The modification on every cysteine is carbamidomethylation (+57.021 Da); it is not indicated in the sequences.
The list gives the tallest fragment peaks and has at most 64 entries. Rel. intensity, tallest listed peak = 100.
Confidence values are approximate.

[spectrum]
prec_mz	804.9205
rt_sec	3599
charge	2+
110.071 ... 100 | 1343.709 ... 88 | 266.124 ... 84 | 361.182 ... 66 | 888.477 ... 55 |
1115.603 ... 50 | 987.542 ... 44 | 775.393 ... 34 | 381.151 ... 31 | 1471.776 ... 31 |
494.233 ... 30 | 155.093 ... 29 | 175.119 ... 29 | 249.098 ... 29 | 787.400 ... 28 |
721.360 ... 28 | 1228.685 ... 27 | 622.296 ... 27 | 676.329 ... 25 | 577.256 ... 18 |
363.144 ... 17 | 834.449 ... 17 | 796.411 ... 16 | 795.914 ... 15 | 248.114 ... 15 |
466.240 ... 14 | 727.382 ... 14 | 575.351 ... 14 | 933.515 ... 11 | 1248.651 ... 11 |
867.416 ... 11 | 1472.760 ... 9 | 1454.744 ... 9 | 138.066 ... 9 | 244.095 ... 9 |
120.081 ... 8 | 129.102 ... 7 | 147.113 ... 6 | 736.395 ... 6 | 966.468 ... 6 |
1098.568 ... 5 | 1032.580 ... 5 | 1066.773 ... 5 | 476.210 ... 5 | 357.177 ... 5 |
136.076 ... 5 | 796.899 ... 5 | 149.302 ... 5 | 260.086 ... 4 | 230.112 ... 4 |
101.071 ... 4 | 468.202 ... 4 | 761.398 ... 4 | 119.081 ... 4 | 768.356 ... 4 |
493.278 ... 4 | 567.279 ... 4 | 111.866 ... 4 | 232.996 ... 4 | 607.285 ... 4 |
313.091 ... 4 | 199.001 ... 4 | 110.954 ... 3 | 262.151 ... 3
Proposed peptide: HQDIQVIVVTDGER
Reliability: very strong, 99%
Also possible: none close
Modified residues: none
Elemental formula: C68H113N21O24
Bond coverage: 12 of 13
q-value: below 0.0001
Measured neutral mass: 1607.826 Da
Order taken from the database: G12-E13
Peak assignments: H immonium 110.071; y12 1343.709; b2 266.124; y3 361.182; y8 888.477; y10 1115.603; y9 987.542; y7 775.393; b3 381.151; y13 1471.776; b4 494.233; y1 175.119; b2-17 249.098; b6 721.360; y11 1228.685; b5 622.296; y6 676.329; y5 577.256; b3-18 363.144; b7 834.449; precursor-17(2+) 796.411; precursor-18(2+) 795.914; b2-18 248.114; a4 466.240; y13-18(2+) 727.382; b8 933.515; b11 1248.651; y13-17 1454.744; QD internal 244.095; y13(2+) 736.395; y10-17 1098.568; b9 1032.580; y4 476.210; QDI internal 357.177; Q immonium 101.071

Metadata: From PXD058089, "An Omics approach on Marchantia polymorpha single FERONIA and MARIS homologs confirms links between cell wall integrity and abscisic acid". The sample material stems from Marchantia polymorpha. Sample conditions: run type: fraction series; material: thallus with rhizoids; pooled conditions: Tak-1, Tak-2, Mpfer-1, Mpmri-1; extract: strong cation exchange fractionation; fraction: SCX fraction 8. The proteins had been digested by trypsin. The instrument was Q Exactive Plus, and the fragmentation method was HCD.